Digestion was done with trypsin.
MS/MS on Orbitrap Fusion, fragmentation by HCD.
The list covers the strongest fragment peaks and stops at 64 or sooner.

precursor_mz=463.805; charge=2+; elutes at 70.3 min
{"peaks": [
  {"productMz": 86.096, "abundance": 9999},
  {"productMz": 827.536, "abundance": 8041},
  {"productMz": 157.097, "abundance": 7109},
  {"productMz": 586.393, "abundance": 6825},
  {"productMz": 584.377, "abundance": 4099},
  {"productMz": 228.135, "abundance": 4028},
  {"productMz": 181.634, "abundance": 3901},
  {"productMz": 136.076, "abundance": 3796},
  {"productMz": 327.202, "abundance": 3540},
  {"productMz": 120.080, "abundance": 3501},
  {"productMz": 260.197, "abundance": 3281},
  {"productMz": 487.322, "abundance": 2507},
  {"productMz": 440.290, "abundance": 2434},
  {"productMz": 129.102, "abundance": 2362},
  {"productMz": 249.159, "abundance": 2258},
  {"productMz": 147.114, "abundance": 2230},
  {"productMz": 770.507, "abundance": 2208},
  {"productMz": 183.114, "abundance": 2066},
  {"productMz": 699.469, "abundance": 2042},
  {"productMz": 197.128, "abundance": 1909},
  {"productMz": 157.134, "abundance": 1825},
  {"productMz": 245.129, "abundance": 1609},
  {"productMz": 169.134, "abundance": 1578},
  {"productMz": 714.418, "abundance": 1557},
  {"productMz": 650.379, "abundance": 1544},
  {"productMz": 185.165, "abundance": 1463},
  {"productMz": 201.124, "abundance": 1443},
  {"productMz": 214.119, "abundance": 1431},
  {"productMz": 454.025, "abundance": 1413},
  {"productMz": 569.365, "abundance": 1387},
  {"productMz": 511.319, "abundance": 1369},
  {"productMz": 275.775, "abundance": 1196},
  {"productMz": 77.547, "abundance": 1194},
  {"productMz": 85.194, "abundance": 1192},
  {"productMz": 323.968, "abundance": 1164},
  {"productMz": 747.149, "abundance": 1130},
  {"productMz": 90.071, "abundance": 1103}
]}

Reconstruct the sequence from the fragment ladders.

At charge 2+, a precursor m/z of 463.805 gives a neutral mass of 925.595 Da.

Beginning at water plus a proton (19.018), read the y ions from the C-terminus:
y1 147.114: +128.096 = K
y2 260.197: +113.083 = L/I
y4 487.322: +227.125 = possibly A + R, or L/I + N, or Q + V (order not shown)
y5 586.393: +99.071 = V
y6 699.469: +113.076 = L/I
y7 770.507: +71.038 = A
y8 827.536: +57.029 = G
MH+ minus the last y ion: 99.07 = V

b series, N-terminal end first, starting from the mass of a proton (1.007):
b 157.097: +156.090 = possibly R, or G + V (order not shown)
b 228.135: +71.038 = A
b 440.290: +212.155 = possibly L/I + V (order not shown)

The steps fix VGALV{227.125}LK, where a mass stands for residues that they leave open. Mass does not tell L from I, so L stands for either.

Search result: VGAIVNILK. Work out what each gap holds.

NI accounts for the 227.125 gap (calc. 227.127).
Its calculated mass is 925.596 Da, and the precursor gives 925.595.

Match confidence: 99%
Peak assignments: 86.096 [L/I immonium] | 129.102 [a2] | 147.114 [y1] | 157.097 [b2] | 214.119 [internal VN] | 228.135 [b3] | 260.197 [y2] | 327.202 [internal IVN] | 440.290 [b5] | 487.322 [y4] | 569.365 [y5-NH3] | 586.393 [y5] | 650.379 [b7-NH3] | 699.469 [y6] | 770.507 [y7] | 827.536 [y8]